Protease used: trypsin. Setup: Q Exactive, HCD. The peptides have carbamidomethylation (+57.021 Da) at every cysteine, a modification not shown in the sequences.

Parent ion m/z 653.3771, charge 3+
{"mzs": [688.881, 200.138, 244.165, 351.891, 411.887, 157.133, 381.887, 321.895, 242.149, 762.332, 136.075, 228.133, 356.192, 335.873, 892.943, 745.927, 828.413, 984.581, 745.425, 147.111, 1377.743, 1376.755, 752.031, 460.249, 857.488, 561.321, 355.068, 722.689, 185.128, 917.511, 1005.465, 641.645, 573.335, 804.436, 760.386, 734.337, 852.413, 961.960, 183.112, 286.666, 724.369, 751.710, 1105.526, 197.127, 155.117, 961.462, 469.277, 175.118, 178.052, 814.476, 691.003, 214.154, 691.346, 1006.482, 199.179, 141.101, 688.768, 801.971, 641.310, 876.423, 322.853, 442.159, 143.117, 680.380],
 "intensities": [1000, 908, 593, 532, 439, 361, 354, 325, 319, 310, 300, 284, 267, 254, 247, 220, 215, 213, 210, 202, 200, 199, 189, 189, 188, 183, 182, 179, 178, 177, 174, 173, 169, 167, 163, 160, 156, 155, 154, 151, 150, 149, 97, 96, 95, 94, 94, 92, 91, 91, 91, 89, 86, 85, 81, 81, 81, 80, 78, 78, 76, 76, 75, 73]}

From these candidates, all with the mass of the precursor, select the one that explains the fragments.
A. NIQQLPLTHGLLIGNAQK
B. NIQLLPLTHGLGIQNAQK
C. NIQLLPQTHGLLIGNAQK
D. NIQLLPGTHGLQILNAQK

D. b and y ions that find a matching peak: 5 for A, 9 for B, 9 for C and 13 for D.

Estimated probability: 0.99
Fragment annotation: y1 (147.111), a2 (200.138), b2 (228.133), b3 (356.192), y4 (460.249), b4 (469.277), y10++ (561.321), y5 (573.335), y13-NH3++ (680.380), y13++ (688.881), y14++ (745.425), y14++ M+1 (745.927), y15++ (801.971), y7 (814.476), y16-NH3++ (857.488), y9 (984.581), y13 (1376.755)